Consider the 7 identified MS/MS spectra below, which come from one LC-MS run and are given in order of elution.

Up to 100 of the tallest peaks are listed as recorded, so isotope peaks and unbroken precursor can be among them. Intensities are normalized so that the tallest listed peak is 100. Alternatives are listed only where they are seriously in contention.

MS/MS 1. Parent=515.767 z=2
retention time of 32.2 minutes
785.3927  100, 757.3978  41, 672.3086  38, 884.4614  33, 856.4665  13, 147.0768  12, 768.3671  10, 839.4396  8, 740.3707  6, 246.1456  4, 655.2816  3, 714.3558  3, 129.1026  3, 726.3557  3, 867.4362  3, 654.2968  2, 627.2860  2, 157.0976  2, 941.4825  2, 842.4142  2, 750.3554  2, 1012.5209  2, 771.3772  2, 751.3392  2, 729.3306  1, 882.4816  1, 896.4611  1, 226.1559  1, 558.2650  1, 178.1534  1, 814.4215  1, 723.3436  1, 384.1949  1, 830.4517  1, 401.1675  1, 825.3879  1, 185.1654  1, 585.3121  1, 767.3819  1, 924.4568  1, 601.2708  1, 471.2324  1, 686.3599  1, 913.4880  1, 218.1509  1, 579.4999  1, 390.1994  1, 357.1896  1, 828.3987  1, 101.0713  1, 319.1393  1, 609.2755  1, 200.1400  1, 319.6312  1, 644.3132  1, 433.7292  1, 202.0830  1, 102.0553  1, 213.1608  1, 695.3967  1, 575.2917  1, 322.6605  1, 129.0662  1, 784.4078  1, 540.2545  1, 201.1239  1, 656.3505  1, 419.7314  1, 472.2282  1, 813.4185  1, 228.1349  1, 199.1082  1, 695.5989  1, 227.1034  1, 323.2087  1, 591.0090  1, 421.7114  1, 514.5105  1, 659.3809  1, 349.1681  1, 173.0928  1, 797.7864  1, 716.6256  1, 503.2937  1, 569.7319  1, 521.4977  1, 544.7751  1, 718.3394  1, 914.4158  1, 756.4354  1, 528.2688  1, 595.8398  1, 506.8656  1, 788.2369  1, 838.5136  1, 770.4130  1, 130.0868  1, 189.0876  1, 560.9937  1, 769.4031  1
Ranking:
1. AERNSNLVGA - fairly high, 90%
Peak annotations:
  102.0553 E immonium
  129.0662 y2-H2O+
  129.1026 int(VG-CO)
  147.0768 y2+
  157.0976 int(VG)
  173.0928 a2+
  185.1654 int(LV-CO)
  202.0830 int(NS)
  213.1608 int(LV)
  228.1349 y3-H2O+
  246.1456 y3+
  357.1896 b3+
  384.1949 b7-H2O++
  433.7292 b8-H2O++
  471.2324 b4+
  472.2282 int(RNSN)
  540.2545 b5-H2O+
  558.2650 b5+
  644.3132 a6+
  654.2968 b6-H2O+
  655.2816 b6-NH3+
  672.3086 b6+
  757.3978 a7+
  767.3819 b7-H2O+
  768.3671 b7-NH3+
  785.3927 b7+
  813.4185 y8-NH3+
  830.4517 y8+
  856.4665 a8+
  867.4362 b8-NH3+
  884.4614 b8+
  913.4880 a9+
  924.4568 b9-NH3+
  941.4825 b9+

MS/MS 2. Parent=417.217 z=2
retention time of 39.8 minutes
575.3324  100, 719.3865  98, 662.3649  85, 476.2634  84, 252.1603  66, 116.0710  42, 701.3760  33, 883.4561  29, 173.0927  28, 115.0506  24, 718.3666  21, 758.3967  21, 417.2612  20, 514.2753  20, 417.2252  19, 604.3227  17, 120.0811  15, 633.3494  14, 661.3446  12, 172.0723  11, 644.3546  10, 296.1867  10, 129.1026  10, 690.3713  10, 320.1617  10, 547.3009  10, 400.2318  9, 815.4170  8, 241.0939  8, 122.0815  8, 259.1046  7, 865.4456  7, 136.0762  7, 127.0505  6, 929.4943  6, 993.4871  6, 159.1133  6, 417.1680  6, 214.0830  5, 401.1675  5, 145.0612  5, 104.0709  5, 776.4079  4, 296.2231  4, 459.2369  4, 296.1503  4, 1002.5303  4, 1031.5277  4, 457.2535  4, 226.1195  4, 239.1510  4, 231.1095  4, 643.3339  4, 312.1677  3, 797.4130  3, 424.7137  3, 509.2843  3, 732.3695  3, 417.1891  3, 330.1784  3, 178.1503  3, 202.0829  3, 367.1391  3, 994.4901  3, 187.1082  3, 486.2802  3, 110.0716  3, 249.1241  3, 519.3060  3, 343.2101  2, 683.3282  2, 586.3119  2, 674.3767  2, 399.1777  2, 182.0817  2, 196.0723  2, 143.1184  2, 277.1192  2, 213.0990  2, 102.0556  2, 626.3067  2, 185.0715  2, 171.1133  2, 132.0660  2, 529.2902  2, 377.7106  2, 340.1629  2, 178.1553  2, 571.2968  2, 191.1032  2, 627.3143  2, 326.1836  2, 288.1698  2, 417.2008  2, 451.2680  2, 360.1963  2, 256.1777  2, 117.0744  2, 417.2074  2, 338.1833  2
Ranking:
1. GGGSVRFGP - high, 99%
Peak annotations:
  115.0506 b2+
  116.0710 y1+
  117.0744 y1+ iso1
  120.0811 F immonium
  127.0505 int(GS-H2O)
  145.0612 int(GS)
  159.1133 int(SV-CO)
  172.0723 b3+
  173.0927 y2+
  187.1082 int(SV)
  202.0829 int(GGS)
  231.1095 a4+
  241.0939 b4-H2O+
  256.1777 int(VR)
  259.1046 b4+
  288.1698 y5++
  320.1617 y3+
  340.1629 b5-H2O+
  343.2101 int(SVR)
  360.1963 y7++
  400.2318 int(GSVR)
  459.2369 y4-NH3+
  476.2634 y4+
  486.2802 a6+
  514.2753 b6+
  575.3324 y5+
  633.3494 a7+
  643.3339 b7-H2O+
  644.3546 y6-H2O+
  661.3446 b7+
  662.3649 y6+
  690.3713 a8+
  701.3760 y7-H2O+
  718.3666 b8+
  719.3865 y7+
  758.3967 y8-H2O+
  776.4079 y8+

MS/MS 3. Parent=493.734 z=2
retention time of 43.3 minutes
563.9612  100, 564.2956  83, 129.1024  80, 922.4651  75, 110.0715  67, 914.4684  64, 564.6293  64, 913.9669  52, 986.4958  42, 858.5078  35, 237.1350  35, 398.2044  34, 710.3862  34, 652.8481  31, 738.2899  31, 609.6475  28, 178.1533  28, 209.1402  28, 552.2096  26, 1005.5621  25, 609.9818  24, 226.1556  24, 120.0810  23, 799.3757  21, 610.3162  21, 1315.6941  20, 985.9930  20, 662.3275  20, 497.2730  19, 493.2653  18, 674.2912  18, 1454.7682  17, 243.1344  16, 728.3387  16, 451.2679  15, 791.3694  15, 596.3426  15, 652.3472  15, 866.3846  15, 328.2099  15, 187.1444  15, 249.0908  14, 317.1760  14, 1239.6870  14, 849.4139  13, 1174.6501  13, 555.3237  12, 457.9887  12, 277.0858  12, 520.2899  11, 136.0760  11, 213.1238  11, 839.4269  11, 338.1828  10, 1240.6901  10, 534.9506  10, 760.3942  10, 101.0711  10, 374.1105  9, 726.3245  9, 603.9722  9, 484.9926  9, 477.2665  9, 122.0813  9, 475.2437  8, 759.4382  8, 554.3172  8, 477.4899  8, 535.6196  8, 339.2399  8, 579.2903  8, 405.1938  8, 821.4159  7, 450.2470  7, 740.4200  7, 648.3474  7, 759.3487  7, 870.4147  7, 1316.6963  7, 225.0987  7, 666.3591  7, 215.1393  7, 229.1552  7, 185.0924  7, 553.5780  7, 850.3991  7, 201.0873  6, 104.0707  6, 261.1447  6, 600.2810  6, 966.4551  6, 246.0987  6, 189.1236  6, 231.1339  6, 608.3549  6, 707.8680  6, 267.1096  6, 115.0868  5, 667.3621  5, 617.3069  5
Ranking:
1. M[Oxidation]ENVVHEL - fairly high, 90%
Peak annotations:
  110.0715 H immonium
  243.1344 y2-H2O+
  249.0908 a2+
  261.1447 y2+
  277.0858 b2+
  398.2044 y3+
  497.2730 y4+
  596.3426 y5+
  662.3275 b6-CH4SO+
  710.3862 y6+
  726.3245 b6+
  791.3694 b7-CH4SO+
  821.4159 y7-H2O+
  839.4269 y7+

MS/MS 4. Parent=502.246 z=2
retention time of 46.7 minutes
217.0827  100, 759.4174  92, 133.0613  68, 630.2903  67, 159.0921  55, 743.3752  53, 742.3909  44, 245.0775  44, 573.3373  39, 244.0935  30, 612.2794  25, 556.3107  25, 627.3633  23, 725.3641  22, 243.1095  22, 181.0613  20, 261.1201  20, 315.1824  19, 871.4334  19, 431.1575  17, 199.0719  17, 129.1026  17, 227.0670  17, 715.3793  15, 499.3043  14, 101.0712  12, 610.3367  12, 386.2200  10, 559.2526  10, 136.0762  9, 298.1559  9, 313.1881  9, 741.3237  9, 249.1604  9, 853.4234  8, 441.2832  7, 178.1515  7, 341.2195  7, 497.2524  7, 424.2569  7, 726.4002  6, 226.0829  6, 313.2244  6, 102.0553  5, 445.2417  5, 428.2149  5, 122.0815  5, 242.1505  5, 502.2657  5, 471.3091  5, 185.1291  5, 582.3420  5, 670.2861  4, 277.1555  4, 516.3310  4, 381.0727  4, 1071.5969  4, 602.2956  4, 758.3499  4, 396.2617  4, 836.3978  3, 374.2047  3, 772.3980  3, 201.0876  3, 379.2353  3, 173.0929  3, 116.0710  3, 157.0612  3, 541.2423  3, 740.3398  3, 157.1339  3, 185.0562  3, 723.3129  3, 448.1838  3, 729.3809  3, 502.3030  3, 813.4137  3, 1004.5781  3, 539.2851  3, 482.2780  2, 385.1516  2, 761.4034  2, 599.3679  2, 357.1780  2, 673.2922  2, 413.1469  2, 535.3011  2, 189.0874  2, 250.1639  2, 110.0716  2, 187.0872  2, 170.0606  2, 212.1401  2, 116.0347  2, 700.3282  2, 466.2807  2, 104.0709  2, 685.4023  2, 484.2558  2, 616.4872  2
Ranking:
1. DEWKAIQN - high, 99%
Peak annotations:
  101.0712 Q immonium
  102.0553 E immonium
  116.0347 y1-NH3+
  133.0613 y1+
  157.1339 int(AI-CO)
  159.0921 W immonium
  185.1291 int(AI)
  217.0827 a2+
  227.0670 b2-H2O+
  242.1505 int(IQ)
  243.1095 y2-H2O+
  244.0935 y2-NH3+
  245.0775 b2+
  261.1201 y2+
  313.1881 int(AIQ)
  313.2244 int(KAI)
  315.1824 int(WK)
  357.1780 y3-NH3+
  374.2047 y3+
  386.2200 int(WKA)
  413.1469 b3-H2O+
  428.2149 y4-NH3+
  431.1575 b3+
  441.2832 int(KAIQ)
  445.2417 y4+
  499.3043 int(WKAI)
  541.2423 b4-H2O+
  556.3107 y5-NH3+
  559.2526 b4+
  573.3373 y5+
  602.2956 a5+
  612.2794 b5-H2O+
  630.2903 b5+
  715.3793 a6+
  725.3641 b6-H2O+
  742.3909 y6-NH3+
  743.3752 b6+
  759.4174 y6+
  853.4234 b7-H2O+
  871.4334 b7+

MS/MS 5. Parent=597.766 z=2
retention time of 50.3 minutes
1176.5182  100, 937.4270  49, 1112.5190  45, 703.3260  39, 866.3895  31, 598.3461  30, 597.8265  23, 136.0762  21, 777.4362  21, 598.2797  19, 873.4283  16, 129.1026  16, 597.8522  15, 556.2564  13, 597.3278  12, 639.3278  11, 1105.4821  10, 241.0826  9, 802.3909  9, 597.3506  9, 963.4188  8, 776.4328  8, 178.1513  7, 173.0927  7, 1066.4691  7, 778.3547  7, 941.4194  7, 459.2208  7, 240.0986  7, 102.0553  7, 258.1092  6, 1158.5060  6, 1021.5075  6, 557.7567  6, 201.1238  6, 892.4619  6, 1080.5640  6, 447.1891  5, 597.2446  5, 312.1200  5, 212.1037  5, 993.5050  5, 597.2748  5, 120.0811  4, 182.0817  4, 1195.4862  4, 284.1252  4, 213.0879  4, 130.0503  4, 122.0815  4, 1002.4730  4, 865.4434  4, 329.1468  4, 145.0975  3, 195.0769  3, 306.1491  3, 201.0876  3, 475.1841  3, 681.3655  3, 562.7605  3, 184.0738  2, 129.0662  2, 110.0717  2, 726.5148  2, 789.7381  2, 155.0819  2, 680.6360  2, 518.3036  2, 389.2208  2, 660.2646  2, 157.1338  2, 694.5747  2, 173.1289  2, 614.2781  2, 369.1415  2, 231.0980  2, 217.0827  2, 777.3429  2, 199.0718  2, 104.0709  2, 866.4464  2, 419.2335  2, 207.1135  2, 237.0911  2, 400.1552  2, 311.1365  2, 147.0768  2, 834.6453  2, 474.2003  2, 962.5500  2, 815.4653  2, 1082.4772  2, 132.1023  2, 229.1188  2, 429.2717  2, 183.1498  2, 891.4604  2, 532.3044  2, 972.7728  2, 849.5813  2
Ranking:
1. QEAYFRYM[Oxidation]A - high, 99%
Peak annotations:
  102.0553 E immonium
  120.0811 F immonium
  136.0762 Y immonium
  173.0927 y2-CH4SO+
  237.0911 y2+
  240.0986 b2-H2O+
  241.0826 b2-NH3+
  258.1092 b2+
  311.1365 b3-H2O+
  312.1200 b3-NH3+
  329.1468 b3+
  400.1552 y3+
  474.2003 b4-H2O+
  475.1841 b4-NH3+
  556.2564 y4+
  614.2781 int(FRYM[Oxidation])
  639.3278 y5-CH4SO+
  703.3260 y5+
  778.3547 b6-NH3+
  802.3909 y6-CH4SO+
  866.3895 y6+
  873.4283 y7-CH4SO+
  937.4270 y7+
  941.4194 b7-NH3+
  1002.4730 y8-CH4SO+
  1066.4691 y8+
  1105.4821 b8+

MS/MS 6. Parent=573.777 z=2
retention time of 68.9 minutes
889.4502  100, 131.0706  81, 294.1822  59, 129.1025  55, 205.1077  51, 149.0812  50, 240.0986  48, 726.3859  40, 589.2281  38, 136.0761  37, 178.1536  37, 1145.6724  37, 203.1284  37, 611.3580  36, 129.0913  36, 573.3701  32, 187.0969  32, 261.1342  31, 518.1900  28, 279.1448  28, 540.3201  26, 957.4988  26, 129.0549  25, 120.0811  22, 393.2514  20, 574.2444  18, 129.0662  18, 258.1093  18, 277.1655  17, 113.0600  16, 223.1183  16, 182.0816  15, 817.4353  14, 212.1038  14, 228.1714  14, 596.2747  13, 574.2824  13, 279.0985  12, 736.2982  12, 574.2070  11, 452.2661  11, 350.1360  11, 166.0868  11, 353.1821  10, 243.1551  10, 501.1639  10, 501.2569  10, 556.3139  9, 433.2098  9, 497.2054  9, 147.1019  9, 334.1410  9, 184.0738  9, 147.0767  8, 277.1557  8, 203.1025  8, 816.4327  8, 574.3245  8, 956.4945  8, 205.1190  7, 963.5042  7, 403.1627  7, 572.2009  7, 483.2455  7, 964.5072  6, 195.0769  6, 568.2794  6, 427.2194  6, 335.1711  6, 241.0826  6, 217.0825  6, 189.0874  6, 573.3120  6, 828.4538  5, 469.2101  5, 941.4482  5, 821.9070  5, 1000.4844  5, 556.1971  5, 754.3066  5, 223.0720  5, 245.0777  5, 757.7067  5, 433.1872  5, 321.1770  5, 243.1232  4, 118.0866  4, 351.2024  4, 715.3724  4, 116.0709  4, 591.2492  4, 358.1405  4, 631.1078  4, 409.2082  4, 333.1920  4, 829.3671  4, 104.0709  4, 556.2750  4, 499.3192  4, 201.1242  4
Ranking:
1. EQYDAFVKF - high, 99%
Peak annotations:
  120.0811 F immonium
  136.0761 Y immonium
  166.0868 y1+
  240.0986 b2-H2O+
  241.0826 b2-NH3+
  258.1093 b2+
  277.1557 y2-NH3+
  294.1822 y2+
  334.1410 int(DAF)
  350.1360 int(YDA)
  393.2514 y3+
  403.1627 b3-H2O+
  433.2098 int(DAFV)
  497.2054 int(YDAF)
  518.1900 b4-H2O+
  540.3201 y4+
  589.2281 b5-H2O+
  611.3580 y5+
  726.3859 y6+
  736.2982 b6-H2O+
  754.3066 b6+
  889.4502 y7+
  1000.4844 y8-NH3+

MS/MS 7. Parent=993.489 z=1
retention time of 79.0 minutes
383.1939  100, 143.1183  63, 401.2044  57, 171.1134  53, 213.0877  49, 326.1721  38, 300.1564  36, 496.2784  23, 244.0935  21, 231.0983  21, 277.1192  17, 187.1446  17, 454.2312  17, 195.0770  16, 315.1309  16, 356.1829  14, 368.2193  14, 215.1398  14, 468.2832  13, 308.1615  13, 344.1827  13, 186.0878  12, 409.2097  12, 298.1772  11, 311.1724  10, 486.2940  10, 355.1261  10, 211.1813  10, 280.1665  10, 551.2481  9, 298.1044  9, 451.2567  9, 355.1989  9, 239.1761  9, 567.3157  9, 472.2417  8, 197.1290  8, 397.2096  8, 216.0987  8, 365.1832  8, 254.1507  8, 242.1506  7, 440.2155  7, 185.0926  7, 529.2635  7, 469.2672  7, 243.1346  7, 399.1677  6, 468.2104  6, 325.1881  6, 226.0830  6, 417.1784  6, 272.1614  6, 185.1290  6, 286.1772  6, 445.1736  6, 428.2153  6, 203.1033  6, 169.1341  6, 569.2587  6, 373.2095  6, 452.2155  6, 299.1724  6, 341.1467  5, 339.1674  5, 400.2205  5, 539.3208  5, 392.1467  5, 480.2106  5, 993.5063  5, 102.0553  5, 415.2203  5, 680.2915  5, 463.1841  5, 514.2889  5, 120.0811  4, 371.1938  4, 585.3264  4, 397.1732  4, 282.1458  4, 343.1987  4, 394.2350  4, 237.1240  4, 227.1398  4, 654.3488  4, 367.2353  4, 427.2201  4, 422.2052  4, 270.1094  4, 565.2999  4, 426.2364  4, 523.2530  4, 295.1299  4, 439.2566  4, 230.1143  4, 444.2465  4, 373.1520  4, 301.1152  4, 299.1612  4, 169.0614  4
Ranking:
1. GIETIANEF - high, 99%
Peak annotations:
  102.0553 E immonium
  120.0811 F immonium
  143.1183 a2+
  171.1134 b2+
  272.1614 a3+
  277.1192 y2-H2O+
  286.1772 int(TIA)
  295.1299 y2+
  299.1724 int(IAN)
  300.1564 b3+
  315.1309 int(ANE)
  326.1721 int(IET-H2O)
  344.1827 int(IET)
  373.2095 a4+
  383.1939 b4-H2O+
  400.2205 int(TIAN)
  401.2044 b4+
  415.2203 int(ETIA)
  428.2153 int(IANE)
  463.1841 y4-NH3+
  480.2106 y4+
  486.2940 a5+
  496.2784 b5-H2O+
  514.2889 b5+
  567.3157 b6-H2O+
  585.3264 b6+

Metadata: Organism(s): Homo sapiens. Proteolytic digestion was not part of the sample preparation. The data come from Orbitrap Fusion Lumos.